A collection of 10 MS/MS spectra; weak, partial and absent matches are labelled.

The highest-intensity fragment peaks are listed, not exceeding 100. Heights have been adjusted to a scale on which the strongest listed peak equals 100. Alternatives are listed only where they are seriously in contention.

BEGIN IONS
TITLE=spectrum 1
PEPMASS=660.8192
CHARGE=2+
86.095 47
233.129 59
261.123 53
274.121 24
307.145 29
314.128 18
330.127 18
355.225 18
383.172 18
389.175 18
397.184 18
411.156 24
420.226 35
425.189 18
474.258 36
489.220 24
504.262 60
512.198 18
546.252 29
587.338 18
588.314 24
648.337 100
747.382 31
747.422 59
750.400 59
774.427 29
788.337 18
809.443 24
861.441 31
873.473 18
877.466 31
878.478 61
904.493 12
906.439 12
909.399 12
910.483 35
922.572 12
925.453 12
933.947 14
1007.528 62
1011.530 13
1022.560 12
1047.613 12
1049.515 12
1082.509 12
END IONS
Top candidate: THSAQKPYTC[Carbamidomethyl]K [30%]; else something else [70%]
Peak labels: 750.40 = b7 | 307.15 = y2 | 397.18 = b4 | 906.44 = y7-H2O | 1082.51 = y9

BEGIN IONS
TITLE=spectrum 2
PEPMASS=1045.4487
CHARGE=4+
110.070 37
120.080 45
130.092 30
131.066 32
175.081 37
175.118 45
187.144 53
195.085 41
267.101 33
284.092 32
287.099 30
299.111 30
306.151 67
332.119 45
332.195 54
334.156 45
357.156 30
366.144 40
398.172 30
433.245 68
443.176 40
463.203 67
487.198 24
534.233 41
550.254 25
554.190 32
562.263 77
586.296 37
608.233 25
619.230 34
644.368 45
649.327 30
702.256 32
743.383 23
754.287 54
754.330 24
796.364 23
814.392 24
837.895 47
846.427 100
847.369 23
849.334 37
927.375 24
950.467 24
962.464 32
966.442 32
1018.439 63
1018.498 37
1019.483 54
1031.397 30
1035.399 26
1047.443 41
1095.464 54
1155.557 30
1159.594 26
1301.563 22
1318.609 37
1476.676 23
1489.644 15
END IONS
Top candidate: unidentified

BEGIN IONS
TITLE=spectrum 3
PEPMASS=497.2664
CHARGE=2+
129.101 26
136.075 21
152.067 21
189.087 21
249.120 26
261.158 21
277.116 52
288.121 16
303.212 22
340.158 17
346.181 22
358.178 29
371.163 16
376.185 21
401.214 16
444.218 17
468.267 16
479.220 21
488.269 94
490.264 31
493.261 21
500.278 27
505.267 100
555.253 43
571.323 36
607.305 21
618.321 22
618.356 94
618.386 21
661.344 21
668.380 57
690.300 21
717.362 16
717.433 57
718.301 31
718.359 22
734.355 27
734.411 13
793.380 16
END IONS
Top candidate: EFVISDRK [60%]; else something else [40%]
Peak labels: 505.27 = y4 | 488.27 = prec-H2O²⁺ | 618.36 = y5 | 717.43 = y6 | 277.12 = b2 | 358.18 = b3-H2O | 129.10 = y1-H2O | 249.12 = a2 | 303.21 = y2 | 376.19 = b3 | 401.21 = y3-NH3

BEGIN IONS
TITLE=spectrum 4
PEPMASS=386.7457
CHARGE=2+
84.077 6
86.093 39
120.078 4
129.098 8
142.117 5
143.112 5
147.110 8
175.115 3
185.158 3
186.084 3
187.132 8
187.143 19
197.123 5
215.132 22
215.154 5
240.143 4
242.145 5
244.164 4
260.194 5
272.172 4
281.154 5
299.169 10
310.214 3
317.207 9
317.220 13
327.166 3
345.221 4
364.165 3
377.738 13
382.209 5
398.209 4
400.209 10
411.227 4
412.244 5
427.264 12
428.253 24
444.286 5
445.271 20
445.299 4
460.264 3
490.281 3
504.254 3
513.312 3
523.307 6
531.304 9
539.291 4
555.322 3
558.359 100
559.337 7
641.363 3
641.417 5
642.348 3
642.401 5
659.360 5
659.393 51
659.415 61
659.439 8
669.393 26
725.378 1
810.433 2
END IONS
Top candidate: LTIQGLK [85%]; else something else [15%]
Residues the ladder does not order: L6-K7
Peak labels: 558.36 = y5 | 659.42 = y6 | 428.25 = y4-NH3 | 445.27 = y4 | 187.14 = a2 | 377.74 = prec-H2O²⁺ | 317.22 = y3 | 427.26 = y4-H2O | 299.17 = internal IQG | 260.19 = y2 | 310.21 = b3-H2O | 513.31 = b5

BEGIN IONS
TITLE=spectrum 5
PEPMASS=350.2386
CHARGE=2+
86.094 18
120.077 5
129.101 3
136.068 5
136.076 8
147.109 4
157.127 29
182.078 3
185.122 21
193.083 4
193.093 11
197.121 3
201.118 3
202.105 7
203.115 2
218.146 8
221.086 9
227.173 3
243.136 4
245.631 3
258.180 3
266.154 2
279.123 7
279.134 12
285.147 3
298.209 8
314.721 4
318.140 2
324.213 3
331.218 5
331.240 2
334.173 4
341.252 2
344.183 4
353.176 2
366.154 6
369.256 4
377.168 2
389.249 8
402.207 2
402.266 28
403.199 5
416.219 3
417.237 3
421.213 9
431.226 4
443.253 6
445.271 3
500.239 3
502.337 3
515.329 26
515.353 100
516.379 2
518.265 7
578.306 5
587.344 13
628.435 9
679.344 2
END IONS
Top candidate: ALLALAK [45%]; else something else [55%]
Peak labels: 515.35 = y5 | 402.27 = y4 | 86.09 = imm(L/I) | 628.44 = y6 | 218.15 = y2 | 298.21 = b3 | 314.72 = y6²⁺ | 369.26 = b4 | 258.18 = y5²⁺ | 129.10 = y1-H2O | 201.12 = y2-NH3 | 331.24 = y3 | 341.25 = a4

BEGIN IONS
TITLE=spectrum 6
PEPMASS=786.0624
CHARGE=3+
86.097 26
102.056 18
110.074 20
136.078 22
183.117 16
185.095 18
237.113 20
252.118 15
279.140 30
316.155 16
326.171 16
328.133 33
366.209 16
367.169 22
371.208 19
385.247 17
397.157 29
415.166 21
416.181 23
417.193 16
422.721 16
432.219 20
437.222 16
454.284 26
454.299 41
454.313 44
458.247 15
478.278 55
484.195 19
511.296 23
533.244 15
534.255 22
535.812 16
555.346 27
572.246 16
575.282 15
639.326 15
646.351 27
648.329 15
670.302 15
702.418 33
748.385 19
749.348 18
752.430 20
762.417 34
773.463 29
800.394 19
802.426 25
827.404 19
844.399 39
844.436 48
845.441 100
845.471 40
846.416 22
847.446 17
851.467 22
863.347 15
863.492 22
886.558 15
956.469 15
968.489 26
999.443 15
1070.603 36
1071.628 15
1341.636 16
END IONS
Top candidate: no confident match

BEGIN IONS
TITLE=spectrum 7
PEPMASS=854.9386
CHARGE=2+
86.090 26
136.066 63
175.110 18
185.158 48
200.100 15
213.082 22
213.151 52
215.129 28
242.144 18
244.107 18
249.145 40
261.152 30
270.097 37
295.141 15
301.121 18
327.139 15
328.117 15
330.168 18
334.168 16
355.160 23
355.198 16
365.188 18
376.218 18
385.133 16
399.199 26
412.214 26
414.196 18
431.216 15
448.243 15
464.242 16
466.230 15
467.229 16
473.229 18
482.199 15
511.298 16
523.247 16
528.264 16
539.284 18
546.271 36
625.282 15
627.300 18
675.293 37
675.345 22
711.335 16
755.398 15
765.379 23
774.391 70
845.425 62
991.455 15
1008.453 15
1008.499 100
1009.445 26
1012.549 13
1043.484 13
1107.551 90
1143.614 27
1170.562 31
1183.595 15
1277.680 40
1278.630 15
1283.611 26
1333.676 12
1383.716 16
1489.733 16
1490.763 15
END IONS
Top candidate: unidentified

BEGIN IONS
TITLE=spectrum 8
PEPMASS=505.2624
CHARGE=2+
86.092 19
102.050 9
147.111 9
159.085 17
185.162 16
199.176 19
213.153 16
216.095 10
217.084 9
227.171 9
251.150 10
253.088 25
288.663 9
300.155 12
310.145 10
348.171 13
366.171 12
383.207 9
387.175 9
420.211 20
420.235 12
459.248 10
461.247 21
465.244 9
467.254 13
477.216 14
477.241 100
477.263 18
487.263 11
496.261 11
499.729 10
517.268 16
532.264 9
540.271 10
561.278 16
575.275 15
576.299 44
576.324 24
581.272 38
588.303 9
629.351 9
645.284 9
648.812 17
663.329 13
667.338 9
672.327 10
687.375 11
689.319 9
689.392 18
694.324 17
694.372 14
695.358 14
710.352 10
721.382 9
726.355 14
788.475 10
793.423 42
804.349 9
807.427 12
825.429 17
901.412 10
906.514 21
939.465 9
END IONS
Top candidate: no peptide assigned

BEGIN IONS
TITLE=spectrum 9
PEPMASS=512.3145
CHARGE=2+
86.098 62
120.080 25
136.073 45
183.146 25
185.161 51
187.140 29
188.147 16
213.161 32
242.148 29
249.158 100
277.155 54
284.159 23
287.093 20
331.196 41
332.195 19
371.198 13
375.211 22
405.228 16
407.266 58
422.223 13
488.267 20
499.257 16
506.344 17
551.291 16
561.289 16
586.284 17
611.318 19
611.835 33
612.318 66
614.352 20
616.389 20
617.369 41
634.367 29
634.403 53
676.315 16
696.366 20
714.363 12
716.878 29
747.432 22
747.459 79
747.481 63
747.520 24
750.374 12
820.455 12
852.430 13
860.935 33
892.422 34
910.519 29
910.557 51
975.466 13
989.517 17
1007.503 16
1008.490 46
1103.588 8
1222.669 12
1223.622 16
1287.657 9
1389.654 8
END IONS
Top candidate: LYIQVFLK [55%]; else something else [45%]
Peak labels: 249.16 = a2 | 747.48 = y6 | 86.10 = imm(L/I) | 407.27 = y3 | 277.16 = b2 | 634.40 = y5 | 910.56 = y7 | 136.07 = imm(Y) | 617.37 = b5 | 120.08 = imm(F) | 506.34 = y4

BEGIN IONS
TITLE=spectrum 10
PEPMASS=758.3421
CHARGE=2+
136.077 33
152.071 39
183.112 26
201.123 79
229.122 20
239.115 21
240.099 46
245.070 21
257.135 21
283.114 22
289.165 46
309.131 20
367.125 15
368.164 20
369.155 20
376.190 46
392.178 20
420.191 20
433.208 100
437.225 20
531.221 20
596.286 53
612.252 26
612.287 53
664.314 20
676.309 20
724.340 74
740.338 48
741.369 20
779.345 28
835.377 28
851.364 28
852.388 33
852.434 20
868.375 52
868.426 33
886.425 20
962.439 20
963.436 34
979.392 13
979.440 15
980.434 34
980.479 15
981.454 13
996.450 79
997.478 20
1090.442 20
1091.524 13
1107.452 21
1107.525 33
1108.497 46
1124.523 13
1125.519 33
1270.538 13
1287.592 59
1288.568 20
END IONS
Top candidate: no confident match

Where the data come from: The specimen is from Homo sapiens. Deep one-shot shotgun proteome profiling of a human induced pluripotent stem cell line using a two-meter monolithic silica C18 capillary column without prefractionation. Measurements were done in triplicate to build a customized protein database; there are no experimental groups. Protease for the digest: trypsin. Spectra were acquired on TripleTOF 5600.